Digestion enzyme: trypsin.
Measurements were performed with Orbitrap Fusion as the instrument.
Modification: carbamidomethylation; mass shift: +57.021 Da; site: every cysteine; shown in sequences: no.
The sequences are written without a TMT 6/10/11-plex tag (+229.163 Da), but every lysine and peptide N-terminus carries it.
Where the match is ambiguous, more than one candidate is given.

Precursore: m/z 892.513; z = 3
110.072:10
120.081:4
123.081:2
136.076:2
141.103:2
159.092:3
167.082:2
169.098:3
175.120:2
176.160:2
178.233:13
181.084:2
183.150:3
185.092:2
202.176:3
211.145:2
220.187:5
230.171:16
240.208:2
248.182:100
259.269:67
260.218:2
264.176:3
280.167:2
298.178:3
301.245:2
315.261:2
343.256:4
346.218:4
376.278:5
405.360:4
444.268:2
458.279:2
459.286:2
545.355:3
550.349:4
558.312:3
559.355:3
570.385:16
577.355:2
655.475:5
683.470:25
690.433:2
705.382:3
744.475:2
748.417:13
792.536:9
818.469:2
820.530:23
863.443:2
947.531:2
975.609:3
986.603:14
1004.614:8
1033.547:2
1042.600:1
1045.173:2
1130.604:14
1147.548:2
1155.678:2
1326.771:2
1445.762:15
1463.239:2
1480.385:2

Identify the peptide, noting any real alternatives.
IINIHPSLLPAFPGIDAVGQAFR - secure

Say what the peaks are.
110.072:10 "imm H"
120.081:4 "imm F"
123.081:2 "unknown"
136.076:2 "unknown"
141.103:2 "unknown"
159.092:3 "unknown"
167.082:2 "unknown"
169.098:3 "unknown"
175.120:2 "y1"
176.160:2 "unknown"
178.233:13 "unknown"
181.084:2 "unknown"
183.150:3 "unknown"
185.092:2 "unknown"
202.176:3 "unknown"
211.145:2 "unknown"
220.187:5 "unknown"
230.171:16 "tag ion"
240.208:2 "unknown"
248.182:100 "unknown"
259.269:67 "unknown"
260.218:2 "unknown"
264.176:3 "unknown"
280.167:2 "internal PSL-H2O"
298.178:3 "internal PSL"
301.245:2 "unknown"
315.261:2 "a1"
343.256:4 "b1"
346.218:4 "unknown"
376.278:5 "unknown"
405.360:4 "unknown"
444.268:2 "unknown"
458.279:2 "unknown"
459.286:2 "unknown"
545.355:3 "unknown"
550.349:4 "b8-H2O++"
558.312:3 "unknown"
559.355:3 "b8++"
570.385:16 "b3"
577.355:2 "unknown"
655.475:5 "a4"
683.470:25 "b4"
690.433:2 "unknown"
705.382:3 "unknown"
744.475:2 "unknown"
748.417:13 "y7"
792.536:9 "a5"
818.469:2 "unknown"
820.530:23 "b5"
863.443:2 "y8"
947.531:2 "unknown"
975.609:3 "unknown"
986.603:14 "b7-H2O"
1004.614:8 "b7"
1033.547:2 "y10"
1042.600:1 "unknown"
1045.173:2 "unknown"
1130.604:14 "y11"
1147.548:2 "unknown"
1155.678:2 "unknown"
1326.771:2 "unknown"
1445.762:15 "y14"
1463.239:2 "unknown"
1480.385:2 "unknown"

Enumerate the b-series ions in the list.
b1, b3, b4, b5, b7 and b8.

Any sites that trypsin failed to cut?
None present.

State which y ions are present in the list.
y1, y7, y8, y10, y11 and y14.